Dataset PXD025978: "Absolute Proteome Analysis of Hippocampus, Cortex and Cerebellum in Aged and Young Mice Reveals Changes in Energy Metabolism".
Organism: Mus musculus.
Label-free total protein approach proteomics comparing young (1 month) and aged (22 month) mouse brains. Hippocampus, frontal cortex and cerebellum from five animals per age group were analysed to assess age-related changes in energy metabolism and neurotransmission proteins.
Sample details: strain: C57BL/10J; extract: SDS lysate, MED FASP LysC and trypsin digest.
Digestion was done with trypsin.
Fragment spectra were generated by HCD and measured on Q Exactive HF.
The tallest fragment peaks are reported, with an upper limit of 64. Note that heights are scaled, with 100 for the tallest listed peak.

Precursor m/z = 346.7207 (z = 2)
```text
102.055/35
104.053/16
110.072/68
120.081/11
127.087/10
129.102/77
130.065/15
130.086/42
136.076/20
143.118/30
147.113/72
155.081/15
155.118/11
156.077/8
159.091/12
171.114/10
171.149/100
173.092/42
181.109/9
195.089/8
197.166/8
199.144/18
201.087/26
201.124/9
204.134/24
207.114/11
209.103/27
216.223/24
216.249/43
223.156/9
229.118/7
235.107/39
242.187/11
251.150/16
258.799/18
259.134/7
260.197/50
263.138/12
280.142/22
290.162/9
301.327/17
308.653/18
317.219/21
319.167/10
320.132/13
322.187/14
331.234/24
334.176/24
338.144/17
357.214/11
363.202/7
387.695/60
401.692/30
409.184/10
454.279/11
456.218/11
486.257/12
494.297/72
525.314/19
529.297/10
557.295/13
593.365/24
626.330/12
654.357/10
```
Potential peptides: no confident match